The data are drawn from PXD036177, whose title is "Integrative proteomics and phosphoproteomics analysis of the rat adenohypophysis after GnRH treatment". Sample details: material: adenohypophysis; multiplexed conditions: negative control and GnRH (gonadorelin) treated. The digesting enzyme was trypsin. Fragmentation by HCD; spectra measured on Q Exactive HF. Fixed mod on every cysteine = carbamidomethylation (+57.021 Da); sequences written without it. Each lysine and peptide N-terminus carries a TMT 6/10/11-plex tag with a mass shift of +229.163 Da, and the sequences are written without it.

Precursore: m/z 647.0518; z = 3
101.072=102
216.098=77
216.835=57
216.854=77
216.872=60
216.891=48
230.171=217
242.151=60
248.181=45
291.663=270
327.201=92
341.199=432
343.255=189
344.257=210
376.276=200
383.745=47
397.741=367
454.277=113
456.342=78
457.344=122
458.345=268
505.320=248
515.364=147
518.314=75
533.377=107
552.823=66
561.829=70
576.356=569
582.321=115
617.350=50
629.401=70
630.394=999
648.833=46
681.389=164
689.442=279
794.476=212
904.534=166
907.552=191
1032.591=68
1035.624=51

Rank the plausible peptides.
SHQVLLQSQLAEK (99%)

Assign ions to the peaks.
y1 376.28, y2 505.32, y3 576.36, y4 689.44, y6 904.53, y7 1032.59, b3 582.32, b3^2 291.66, b4 681.39, b4^2 341.20, b5 794.48, b5^2 397.74, b6 907.55, b6^2 454.28, b7 1035.62, b7^2 518.31, b8^2 561.83, b8-H2O^2 552.82, b9-NH3^2 617.35, int QS 216.10, int LQ 242.15, imm Q 101.07, intact tag 230.17

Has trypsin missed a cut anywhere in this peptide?
Zero.

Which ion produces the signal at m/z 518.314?
The ion at m/z 518.314 is b7^2, corresponding to the first 7 residues (SHQVLLQ), charge 2+.